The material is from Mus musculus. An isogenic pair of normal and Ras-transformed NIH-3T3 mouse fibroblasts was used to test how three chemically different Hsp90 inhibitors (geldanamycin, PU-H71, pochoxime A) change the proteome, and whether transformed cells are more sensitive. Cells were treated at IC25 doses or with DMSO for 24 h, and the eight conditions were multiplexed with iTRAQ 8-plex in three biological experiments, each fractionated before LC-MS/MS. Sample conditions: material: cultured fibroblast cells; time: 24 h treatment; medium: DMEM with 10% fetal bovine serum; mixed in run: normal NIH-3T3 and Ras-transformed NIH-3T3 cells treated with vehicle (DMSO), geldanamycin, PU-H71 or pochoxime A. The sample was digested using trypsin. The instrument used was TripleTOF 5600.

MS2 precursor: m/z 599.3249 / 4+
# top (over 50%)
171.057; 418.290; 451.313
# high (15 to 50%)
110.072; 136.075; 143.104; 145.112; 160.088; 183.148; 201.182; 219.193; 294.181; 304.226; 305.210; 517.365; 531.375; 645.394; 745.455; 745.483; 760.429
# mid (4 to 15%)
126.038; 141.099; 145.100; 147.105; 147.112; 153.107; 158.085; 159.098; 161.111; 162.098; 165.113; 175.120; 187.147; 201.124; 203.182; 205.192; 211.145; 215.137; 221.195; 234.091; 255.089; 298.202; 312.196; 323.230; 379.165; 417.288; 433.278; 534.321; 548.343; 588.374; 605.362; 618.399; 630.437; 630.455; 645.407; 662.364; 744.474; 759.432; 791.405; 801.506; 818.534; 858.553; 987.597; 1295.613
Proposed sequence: [+304.2054]-LLVDLELSDGFENGHK[+304.2054]
How sure: fairly confident, 90%
Error: -14.5 ppm
Backbone bonds with an ion: 10 of 15
Measured neutral mass: 2393.270 Da
Peak labels:
  451.313 y1
  588.374 y2
  645.394 y3
  759.432 y4
  418.290 b1
  531.375 b2
  630.455 b3
  745.483 b4
  858.553 b5
  987.597 b6
  110.072 imm. H
  305.210 whole tag